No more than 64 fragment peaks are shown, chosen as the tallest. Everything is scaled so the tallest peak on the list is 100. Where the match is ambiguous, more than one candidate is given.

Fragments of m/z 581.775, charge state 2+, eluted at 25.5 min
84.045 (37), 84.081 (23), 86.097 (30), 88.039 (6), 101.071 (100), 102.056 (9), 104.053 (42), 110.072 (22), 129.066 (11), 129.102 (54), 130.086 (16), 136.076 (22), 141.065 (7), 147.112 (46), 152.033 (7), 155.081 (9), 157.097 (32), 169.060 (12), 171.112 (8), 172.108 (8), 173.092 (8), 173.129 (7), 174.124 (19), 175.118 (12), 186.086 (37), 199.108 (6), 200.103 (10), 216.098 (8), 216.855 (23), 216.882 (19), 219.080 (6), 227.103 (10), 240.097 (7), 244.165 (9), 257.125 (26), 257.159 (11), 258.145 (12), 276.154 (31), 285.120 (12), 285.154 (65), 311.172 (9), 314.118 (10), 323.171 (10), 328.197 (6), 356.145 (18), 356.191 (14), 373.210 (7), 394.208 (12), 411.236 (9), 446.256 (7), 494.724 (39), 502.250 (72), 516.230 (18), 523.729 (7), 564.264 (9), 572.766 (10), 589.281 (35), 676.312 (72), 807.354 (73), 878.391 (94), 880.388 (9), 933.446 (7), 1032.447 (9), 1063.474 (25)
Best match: VGQAMSSPEEK
Assignment confidence: high, 99%
PTMs: none
Chemical formula: C47H79N13O19S
Calculated mass: 1161.5336 Da
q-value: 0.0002
Neutral mass: 1161.535 Da
Order not fixed by the main ion series: P8-E9
Ions assigned:
* 84.045 = imm(E-H2O)
* 84.081 = imm(K-NH3)
* 101.071 = imm(Q)
* 102.056 = imm(E)
* 104.053 = imm(M)
* 129.102 = a2
* 130.086 = y1-NH3
* 147.112 = y1
* 157.097 = b2
* 172.108 = internal QA-CO
* 186.086 = internal GQ
* 199.108 = internal PE-CO
* 200.103 = internal QA
* 219.080 = internal MS
* 227.103 = internal PE
* 257.125 = internal GQA
* 257.159 = a3
* 258.145 = y2-H2O
* 276.154 = y2
* 285.154 = b3
* 328.197 = a4
* 356.145 = internal PEE
* 356.191 = b4
* 494.724 = y9-H2O^2
* 502.250 = y4
* 523.729 = y10-NH3^2
* 572.766 = parent-H2O^2
* 589.281 = y5
* 676.312 = y6
* 807.354 = y7
* 878.391 = y8
* 1063.474 = y10

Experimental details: Enzyme used for proteolysis: trypsin. Mass spectrometer Q Exactive HF-X, fragmentation HCD.